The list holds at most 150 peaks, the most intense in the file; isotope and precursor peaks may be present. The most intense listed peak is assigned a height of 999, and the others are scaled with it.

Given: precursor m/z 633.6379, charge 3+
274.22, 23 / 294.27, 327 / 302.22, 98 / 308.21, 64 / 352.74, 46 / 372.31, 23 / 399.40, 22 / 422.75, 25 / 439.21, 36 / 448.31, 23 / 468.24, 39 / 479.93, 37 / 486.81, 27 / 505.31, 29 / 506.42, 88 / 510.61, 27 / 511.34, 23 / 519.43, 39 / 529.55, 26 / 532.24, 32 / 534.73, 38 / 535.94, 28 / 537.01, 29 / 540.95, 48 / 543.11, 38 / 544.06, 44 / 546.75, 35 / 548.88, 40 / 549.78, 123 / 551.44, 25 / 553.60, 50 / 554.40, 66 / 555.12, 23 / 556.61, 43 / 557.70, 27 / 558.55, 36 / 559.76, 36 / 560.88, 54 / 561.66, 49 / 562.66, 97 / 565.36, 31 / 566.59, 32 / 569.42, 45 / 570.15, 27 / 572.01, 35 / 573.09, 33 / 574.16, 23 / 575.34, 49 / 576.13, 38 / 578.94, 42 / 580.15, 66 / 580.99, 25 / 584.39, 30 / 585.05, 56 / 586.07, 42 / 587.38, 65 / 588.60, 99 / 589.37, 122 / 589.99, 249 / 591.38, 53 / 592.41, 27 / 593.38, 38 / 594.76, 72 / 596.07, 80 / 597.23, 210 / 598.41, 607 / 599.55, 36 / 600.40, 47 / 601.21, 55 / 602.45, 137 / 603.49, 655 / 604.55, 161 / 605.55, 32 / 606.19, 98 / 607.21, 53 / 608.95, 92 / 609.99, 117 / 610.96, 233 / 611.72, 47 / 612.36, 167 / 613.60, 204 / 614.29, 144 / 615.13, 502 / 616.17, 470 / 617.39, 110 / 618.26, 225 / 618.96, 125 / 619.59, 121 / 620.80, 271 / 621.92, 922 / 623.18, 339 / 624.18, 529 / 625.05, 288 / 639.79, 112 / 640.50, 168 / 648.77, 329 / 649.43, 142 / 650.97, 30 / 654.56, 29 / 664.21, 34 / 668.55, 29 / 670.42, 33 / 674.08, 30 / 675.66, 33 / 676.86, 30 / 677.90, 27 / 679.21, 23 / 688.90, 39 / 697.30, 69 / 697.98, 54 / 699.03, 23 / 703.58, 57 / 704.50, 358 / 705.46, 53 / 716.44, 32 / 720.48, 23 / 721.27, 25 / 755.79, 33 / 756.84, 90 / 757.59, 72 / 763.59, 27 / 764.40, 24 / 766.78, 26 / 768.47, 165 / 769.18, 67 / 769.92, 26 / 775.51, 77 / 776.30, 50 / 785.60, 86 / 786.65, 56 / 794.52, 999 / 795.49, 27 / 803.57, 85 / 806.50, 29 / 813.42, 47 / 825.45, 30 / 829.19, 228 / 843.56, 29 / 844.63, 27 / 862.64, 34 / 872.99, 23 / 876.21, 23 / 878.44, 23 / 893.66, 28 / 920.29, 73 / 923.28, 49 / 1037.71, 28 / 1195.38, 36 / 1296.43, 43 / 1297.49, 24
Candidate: AYHC(cam)PFFNSATPPDLR(+6)
How sure: very strong, 99%
Lower-ranked matches: none in contention
Mods: carbamidomethylation on C4 and a heavy SILAC label on R16
Explained intensity: 29%
Bonds covered: 8 of 15
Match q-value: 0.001
Protein's organism: Saccharomyces cerevisiae
Measured neutral mass: 1897.892 Da
Ions assigned: y2 at 294.27 | y5^2 at 302.22 | b3 at 372.31 | y4 at 506.42 | b4 at 532.24 | y10^2 or b9^2 at 562.66 | b10-18^2 at 589.37 | b10^2 at 598.41 | y5 at 603.49 | y5 M+1 at 604.55 | b11-18^2 at 639.79 | b11^2 at 648.77 | y6 at 704.50 | y6 M+1 at 705.46 | y7 at 775.51 | b14-18^2 at 794.52 | b14^2 at 803.57 | y8 at 862.64

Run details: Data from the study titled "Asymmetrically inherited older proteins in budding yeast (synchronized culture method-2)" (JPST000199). Source organism: Saccharomyces cerevisiae. Recorded for this sample: run type: fraction series; material: daughter cells; time: one synchronized cell cycle from virgin G1 cells; fraction: 16. Digestion: trypsin. Mass spectrometer used: LTQ Orbitrap. Low-resolution MS/MS; allow 0.5 m/z on fragment masses.